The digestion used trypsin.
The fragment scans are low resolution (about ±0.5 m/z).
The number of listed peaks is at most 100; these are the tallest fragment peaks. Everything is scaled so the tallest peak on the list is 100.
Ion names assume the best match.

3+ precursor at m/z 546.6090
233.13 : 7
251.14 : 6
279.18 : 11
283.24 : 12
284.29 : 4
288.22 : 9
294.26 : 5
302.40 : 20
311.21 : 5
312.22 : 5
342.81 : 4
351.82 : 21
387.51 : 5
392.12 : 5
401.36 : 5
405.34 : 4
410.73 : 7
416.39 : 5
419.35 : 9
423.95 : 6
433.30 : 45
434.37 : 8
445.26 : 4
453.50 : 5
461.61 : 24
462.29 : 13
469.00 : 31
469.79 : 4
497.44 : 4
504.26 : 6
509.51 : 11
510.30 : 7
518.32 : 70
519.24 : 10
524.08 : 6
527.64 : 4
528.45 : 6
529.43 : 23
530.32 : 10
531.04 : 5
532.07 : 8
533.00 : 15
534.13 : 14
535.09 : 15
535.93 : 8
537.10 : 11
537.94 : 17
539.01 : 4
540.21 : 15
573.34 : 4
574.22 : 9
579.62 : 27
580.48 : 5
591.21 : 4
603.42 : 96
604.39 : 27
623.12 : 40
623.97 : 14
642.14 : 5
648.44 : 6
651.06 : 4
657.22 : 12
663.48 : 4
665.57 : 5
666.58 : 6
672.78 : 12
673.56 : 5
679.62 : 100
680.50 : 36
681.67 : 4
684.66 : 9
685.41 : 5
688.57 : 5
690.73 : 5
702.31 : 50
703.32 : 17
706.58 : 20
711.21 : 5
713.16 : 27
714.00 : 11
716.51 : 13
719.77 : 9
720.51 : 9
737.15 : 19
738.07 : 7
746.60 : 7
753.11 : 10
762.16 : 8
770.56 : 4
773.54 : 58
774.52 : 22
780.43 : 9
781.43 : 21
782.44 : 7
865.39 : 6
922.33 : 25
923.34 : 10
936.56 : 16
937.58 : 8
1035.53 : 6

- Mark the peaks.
  294.26 -> y2, 302.40 -> y5(2+), 351.82 -> b5(2+), 433.30 -> b6(2+), 445.26 -> b3, 461.61 -> b7(2+), 469.00 -> y8(2+), 518.32 -> b8(2+), 533.00 -> y9(2+), 574.22 -> b4, 603.42 -> y5, 604.39 -> y5 isotope, 672.78 -> b11(2+), 702.31 -> b5, 703.32 -> b5 isotope, 716.51 -> y6, 773.54 -> y7, 774.52 -> y7 isotope, 865.39 -> b6, 922.33 -> b7, 923.34 -> b7 isotope, 936.56 -> y8, 937.58 -> y8 isotope, 1035.53 -> b8

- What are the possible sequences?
  HFC(cam)EQYGLPVIFK
Confidence in the match: 99%